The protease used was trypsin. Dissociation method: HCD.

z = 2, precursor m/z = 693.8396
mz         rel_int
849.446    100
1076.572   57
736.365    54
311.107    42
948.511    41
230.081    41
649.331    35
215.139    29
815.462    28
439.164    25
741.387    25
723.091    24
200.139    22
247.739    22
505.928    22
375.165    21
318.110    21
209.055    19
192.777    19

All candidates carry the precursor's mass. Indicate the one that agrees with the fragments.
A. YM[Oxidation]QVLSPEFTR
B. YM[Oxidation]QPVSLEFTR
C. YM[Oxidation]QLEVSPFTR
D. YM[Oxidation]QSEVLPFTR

A, which is YM[Oxidation]QVLSPEFTR.

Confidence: 99%
Matched peaks: {"649.331": "y5", "736.365": "y6", "849.446": "y7", "948.511": "y8", "1076.572": "y9", "311.107": "b2", "439.164": "b3", "375.165": "b3-64"}